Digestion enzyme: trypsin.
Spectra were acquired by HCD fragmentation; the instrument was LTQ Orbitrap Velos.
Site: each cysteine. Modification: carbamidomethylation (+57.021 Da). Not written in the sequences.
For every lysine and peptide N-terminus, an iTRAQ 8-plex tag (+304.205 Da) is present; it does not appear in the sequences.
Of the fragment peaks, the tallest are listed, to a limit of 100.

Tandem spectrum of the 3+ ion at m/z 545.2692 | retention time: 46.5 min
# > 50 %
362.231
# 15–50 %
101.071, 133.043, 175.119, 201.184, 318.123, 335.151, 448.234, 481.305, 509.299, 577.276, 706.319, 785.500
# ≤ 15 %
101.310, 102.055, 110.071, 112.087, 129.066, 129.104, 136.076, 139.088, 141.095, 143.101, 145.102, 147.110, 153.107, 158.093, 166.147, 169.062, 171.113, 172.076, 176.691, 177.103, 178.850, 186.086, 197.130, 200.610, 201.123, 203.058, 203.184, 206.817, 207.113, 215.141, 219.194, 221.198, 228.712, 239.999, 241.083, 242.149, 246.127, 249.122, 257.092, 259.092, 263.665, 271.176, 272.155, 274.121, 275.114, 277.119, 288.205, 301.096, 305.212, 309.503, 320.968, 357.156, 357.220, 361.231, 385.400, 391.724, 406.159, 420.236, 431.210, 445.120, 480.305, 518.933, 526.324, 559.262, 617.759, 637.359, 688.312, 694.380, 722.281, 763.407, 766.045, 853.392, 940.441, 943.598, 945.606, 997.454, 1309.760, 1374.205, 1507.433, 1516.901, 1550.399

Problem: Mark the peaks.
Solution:
mz,ion
101.071,imm. Q
102.055,imm. E
112.087,imm. R-NH3
133.043,imm. C(cam)
158.093,y1-NH3
175.119,y1
186.086,internal QG
241.083,internal EE-H2O
246.127,internal LC-CO
249.122,internal FE-CO
259.092,internal EE
274.121,internal LC
277.119,internal FE
305.212,whole tag
318.123,y2-NH3
335.151,y2
362.231,b1
406.159,internal FEE
431.210,y3-NH3
448.234,y3
481.305,a2
509.299,b2
559.262,y4-H2O
577.276,y4
637.359,b3
688.312,y5-H2O
694.380,b4
706.319,y5
763.407,b5-H2O
853.392,y6
940.441,y7
997.454,y8

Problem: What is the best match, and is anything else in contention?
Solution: GFQGSFEELCR
How sure: confident

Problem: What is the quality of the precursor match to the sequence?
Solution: We calculate m/z 545.2697, so the error is -0.9 ppm.

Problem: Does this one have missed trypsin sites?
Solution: Missed sites: 0.

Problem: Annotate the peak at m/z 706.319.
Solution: The peak at m/z 706.319 is y5: the last 5 residues (EELCR), charge 1+.